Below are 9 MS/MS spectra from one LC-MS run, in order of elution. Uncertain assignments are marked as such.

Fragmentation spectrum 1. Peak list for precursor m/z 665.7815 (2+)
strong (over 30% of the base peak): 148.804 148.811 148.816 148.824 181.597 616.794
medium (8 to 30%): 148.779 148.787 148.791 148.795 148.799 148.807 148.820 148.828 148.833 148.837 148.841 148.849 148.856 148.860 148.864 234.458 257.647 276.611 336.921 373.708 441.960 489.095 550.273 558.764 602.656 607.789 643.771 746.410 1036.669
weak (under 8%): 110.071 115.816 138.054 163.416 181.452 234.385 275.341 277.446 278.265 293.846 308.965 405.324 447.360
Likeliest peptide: none found

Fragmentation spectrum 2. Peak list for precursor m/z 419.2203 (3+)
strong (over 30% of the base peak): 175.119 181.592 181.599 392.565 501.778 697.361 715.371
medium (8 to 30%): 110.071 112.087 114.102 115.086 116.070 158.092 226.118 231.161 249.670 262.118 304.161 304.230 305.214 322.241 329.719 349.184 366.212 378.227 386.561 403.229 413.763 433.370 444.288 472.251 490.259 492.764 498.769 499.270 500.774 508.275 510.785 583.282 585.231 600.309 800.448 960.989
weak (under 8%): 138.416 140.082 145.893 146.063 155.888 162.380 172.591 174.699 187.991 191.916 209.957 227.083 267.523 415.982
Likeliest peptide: unidentified

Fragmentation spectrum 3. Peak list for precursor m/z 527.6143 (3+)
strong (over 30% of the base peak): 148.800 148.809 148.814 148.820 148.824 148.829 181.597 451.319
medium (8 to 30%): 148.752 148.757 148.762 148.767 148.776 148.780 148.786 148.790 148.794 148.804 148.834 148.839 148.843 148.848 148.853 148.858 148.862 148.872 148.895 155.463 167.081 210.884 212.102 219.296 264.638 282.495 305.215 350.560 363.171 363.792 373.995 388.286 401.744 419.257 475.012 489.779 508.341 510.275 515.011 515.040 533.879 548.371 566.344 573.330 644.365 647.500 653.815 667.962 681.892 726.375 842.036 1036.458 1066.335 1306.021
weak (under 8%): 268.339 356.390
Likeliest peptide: [TMTpro]-NPGAPNC[Carbamidomethyl]DK[TMTpro]
Match probability: 0.85
Peaks accounted for:
451.319: y1
419.257: b1
573.330: b3
644.365: b4
305.215: intact tag
726.375: y3
566.344: y2

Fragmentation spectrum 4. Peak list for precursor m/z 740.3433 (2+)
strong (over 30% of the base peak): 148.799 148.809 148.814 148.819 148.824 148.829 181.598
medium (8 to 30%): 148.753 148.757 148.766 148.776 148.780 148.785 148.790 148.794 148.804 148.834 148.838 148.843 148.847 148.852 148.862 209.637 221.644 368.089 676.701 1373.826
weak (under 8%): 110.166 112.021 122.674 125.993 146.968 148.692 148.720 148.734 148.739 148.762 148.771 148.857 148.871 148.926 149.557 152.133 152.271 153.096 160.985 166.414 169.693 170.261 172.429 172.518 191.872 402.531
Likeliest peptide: unassigned

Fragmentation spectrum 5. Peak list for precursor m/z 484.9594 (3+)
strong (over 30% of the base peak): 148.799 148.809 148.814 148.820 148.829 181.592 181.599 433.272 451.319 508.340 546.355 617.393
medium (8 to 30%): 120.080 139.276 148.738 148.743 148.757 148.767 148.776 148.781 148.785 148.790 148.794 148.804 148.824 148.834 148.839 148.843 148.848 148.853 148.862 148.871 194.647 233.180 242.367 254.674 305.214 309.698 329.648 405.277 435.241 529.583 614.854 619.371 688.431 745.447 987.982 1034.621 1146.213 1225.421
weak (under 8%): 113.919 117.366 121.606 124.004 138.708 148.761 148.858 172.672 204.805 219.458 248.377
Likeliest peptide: [TMTpro]-QLAAEQGK[TMTpro]
Match probability: 0.85
Peaks accounted for:
433.272: b1
546.355: b2
617.393: b3
508.340: y2
451.319: y1
688.431: b4
619.371: y3-NH3
305.214: intact tag
405.277: a1
254.674: y2^2

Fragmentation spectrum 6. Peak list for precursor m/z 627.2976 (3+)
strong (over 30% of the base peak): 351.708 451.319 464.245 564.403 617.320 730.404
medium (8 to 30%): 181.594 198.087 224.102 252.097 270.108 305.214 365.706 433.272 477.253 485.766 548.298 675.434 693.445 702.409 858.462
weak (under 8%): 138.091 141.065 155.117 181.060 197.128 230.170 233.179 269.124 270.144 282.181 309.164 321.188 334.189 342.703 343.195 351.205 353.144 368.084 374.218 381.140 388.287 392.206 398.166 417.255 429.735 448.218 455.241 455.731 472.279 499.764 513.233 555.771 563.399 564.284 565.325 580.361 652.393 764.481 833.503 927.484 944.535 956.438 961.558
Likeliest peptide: not identified

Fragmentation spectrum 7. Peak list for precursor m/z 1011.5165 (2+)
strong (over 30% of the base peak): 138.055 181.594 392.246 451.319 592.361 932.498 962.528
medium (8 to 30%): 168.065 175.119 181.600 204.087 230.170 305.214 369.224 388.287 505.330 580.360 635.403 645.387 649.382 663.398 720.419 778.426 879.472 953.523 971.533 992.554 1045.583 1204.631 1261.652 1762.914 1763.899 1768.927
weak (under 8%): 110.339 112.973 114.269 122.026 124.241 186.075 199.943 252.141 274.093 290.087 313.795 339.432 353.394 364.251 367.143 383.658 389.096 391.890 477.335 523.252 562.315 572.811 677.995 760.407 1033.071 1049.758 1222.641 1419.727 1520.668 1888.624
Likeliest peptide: unassigned

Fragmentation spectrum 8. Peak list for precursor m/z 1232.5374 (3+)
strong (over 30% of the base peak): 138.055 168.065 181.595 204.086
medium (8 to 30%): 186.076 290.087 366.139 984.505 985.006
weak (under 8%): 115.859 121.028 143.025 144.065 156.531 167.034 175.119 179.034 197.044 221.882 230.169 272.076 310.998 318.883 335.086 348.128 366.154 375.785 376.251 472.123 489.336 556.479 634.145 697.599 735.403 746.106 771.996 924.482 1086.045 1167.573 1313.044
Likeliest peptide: unidentified

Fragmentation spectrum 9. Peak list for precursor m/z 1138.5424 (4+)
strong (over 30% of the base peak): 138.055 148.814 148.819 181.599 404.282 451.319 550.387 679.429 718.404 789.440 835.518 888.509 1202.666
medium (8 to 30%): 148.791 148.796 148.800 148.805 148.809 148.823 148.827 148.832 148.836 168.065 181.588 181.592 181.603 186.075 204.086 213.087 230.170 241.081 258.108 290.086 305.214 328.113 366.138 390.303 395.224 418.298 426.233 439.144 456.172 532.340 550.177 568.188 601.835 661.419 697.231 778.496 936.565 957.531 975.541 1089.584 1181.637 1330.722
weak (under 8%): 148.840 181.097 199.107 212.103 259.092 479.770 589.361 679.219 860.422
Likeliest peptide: no reliable match

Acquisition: The sample was prepared from Mus musculus. The study asks which genetic factors drive protein phosphorylation across genetically diverse mice. Heart, kidney and liver from one male and one female mouse of each of 58 Collaborative Cross strains were profiled for proteins, phosphopeptides and transcripts. Phosphorylation QTL were mapped and mediation analysis identified kinases and other regulators. Each run is a TMT multiplex of many mice. Urea lysis, reduction/alkylation, Lys-C/trypsin digestion, TMT16plex (heart, kidney) or TMT11plex (liver) labelling with pooled reference channel, Fe-NTA phosphopeptide enrichment; nanoLC on Orbitrap Eclipse/Lumos, SPS-MS3, FAIMS. The sample: strain: Collaborative Cross strains (mixed in multiplex); material: heart; treatment: fasted 6 hours; extract: Fe-NTA phosphopeptide enrichment; multiplexed samples: male and female mice of 58 Collaborative Cross strains plus pooled reference. Protease: trypsin. Ions fragmented via HCD.